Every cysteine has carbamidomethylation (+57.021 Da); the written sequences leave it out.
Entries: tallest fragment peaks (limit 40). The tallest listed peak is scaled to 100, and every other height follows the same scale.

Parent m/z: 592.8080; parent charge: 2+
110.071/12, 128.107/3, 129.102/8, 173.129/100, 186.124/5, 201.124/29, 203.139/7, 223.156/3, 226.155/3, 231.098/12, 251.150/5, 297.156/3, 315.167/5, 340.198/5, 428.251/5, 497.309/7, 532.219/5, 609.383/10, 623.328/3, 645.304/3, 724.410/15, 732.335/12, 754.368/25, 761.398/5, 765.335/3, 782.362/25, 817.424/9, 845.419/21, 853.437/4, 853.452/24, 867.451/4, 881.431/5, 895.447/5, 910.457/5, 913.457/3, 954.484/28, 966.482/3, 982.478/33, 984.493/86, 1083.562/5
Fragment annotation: y2 at 203.139; y3 at 340.198; y5 at 609.383; y6 at 724.410; y7 at 853.452; y8 at 984.493; y9 at 1083.562; b2 at 201.124; b6 at 732.335; b7 at 845.419; b8 at 982.478; y8-18 at 966.482; a2 at 173.129; a7 at 817.424; a8 at 954.484; internal LH-28 at 223.156; internal LH at 251.150; internal MEDR at 532.219; imm. H at 110.071
Top candidate: TVMEDRLHIA 99%
Mods: none
Chemical formula: C50H85N15O16S
Error: -0.4 ppm
Bond coverage: 8 of 9
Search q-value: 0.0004
Protein: Synaptonemal complex protein 4 (syp-4, Q9N5K3)
Neutral mass: 1183.601 Da

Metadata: The sample was taken from Caenorhabditis elegans. The peptides come from proteins digested with chymotrypsin.